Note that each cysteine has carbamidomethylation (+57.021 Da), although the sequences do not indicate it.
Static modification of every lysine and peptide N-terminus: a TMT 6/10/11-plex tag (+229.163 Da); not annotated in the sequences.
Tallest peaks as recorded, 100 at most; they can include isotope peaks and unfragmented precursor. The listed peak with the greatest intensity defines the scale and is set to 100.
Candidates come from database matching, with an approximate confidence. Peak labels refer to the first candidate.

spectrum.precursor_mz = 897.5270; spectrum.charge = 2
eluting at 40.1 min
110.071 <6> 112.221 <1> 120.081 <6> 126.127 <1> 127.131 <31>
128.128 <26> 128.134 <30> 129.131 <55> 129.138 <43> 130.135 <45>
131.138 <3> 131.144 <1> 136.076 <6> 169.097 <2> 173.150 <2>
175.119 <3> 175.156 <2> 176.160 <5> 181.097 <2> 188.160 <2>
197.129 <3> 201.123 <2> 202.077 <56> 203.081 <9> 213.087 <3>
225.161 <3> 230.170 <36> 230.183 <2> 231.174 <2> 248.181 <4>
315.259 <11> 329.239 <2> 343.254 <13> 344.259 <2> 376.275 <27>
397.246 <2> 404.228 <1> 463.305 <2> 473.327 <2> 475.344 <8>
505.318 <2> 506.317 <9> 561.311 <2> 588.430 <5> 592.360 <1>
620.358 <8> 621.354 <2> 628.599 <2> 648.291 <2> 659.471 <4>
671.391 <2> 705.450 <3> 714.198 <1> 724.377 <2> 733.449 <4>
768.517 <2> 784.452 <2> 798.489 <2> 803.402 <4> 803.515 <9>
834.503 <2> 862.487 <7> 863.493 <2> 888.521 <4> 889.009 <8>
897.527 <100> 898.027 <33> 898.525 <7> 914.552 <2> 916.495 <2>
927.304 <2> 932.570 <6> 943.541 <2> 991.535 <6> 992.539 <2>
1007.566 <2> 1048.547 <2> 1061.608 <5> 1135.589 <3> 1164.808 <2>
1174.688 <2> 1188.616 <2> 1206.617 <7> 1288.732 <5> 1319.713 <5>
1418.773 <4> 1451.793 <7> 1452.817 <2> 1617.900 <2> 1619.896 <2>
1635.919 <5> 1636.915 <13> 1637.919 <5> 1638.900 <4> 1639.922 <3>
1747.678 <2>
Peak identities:
ion	m/z
p++	897.53
reporter ion	129.13
reporter ion	130.14
reporter ion	129.14
whole tag	230.17
p++ isotope	898.03
reporter ion	127.13
reporter ion	128.13
y1	376.28
reporter ion	128.13
b1	343.25
a1	315.26
y6	803.52
b2	506.32
p-NH3++	889.01
y2	475.34
b3	620.36
y11	1451.79
b5	862.49
b9	1206.62
p++ 2nd isotope	898.53
y7	932.57
Imm-Y	136.08
b6	991.54
y3	588.43
b10	1319.71
y8	1061.61
y10	1288.73
p-H2O++	888.52
b4	733.45
y4	659.47
b11	1418.77
b8	1135.59
a4	705.45
reporter ion	131.14
y9	1174.69
b7	1048.55
b6 isotope	992.54
b9-H2O	1188.62
y7-H2O	914.55
b5 isotope	863.49
b1 isotope	344.26
whole tag isotope	231.17
a3	592.36
reporter ion	131.14
reporter ion	126.13
Proposed sequence: IYNLEEGSALVK
Match confidence: confident
Next best: none close
Modifications: only the fixed ones; Chemical formula: C76[13C]8H138N16[15N]2O24; Share of listed intensity explained: 75%; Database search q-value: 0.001; Precursor neutral mass: 1793.039 Da

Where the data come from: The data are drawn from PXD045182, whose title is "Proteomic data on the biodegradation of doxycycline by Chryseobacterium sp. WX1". Sample source (organism): Chryseobacterium sp. P567. Enzyme used for proteolysis: trypsin. Mass spectrometer: Orbitrap Exploris 480. Fragmentation method: HCD.